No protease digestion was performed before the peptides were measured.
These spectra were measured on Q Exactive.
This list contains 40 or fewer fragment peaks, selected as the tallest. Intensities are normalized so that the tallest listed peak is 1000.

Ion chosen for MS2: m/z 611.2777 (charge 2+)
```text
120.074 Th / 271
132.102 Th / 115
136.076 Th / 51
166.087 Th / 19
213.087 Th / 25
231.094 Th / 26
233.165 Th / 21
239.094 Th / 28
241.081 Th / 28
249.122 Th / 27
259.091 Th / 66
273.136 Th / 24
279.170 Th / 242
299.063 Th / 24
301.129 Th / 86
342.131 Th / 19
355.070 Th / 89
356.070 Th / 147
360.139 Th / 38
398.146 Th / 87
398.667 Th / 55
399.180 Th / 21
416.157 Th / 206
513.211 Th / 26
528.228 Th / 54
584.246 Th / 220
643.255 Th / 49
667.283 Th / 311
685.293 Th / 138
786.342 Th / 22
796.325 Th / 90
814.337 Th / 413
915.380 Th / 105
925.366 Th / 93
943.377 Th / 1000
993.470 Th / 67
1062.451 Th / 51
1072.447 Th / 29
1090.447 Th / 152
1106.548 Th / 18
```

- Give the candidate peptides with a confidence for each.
  HYDPATEEFI [99%]

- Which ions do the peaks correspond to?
  y1 at 132.102; Y immonium at 136.076; int(DP) at 213.087; int(EE-18) at 241.081; int(EE) at 259.091; a2 at 273.136; y2 at 279.170; b2 at 301.129; int(TEE-18) at 342.131; int(TEE) at 360.139; b3-18 at 398.146; b7-18^2 at 398.667; b3 at 416.157; b4 at 513.211; int(PATEE) at 528.228; b5 at 584.246; b6-18 at 667.283; b6 at 685.293; a7 at 786.342; b7-18 at 796.325; b7 at 814.337; a8 at 915.380; b8-18 at 925.366; b8 at 943.377; a9 at 1062.451; b9 at 1090.447

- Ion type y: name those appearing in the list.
  y1 and y2.

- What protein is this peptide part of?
  Peroxisomal acyl-coenzyme A oxidase 3 (ACOX3, O15254), residues 175 to 184.

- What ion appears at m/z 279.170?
  The ion at m/z 279.170 is y2, corresponding to the last 2 residues (FI), charge 1+.

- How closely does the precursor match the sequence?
  Since the calculated m/z is 611.2748, the error works out to +4.8 ppm.